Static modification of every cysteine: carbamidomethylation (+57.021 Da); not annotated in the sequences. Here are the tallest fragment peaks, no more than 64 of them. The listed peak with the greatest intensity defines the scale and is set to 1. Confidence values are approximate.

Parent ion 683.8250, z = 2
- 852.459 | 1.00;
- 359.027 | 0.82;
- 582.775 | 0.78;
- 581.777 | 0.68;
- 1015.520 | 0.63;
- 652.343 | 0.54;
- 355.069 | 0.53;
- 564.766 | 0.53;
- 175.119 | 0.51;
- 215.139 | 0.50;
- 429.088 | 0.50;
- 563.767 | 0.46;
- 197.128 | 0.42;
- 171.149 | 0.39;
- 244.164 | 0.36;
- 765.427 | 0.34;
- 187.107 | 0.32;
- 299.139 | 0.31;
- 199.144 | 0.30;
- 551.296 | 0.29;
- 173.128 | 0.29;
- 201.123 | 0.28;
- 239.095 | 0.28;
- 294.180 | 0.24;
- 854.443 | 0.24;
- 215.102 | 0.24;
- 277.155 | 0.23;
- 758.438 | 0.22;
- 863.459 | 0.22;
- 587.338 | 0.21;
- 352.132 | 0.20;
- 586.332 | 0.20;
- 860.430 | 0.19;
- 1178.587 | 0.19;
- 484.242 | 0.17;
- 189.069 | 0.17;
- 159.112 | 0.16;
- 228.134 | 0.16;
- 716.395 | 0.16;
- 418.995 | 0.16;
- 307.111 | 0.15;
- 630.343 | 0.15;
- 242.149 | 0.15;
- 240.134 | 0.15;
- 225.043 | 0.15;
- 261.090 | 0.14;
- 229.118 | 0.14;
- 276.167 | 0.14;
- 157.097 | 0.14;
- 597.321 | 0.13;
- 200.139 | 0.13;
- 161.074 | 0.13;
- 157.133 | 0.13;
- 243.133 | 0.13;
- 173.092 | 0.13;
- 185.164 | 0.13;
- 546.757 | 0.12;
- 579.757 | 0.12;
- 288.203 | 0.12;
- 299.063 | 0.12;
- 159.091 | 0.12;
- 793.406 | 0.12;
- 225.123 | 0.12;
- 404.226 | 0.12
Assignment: GMYYSLTFSAAR, secure
Molecular formula: C62H91N15O18S; Calculated monoisotopic mass: 1365.6387 Da; Error: -2.4 ppm; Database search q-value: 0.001; Precursor neutral mass: 1365.635 Da
Identified fragments: 161.07 is a2; 175.12 is y1; 189.07 is b2; 352.13 is b3; 404.23 is y4; 551.30 is y5; 652.34 is y6; 765.43 is y7; 852.46 is y8; 1015.52 is y9; 1178.59 is y10

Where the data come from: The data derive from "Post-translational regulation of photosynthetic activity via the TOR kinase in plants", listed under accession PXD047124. The specimen is from Nicotiana benthamiana. Recorded for this sample: material: leaf; treatment: AZD-8055 (TOR inhibitor); dose: 10 µM. Proteolysis: trypsin. Acquisition details: instrument Q Exactive, fragmentation HCD.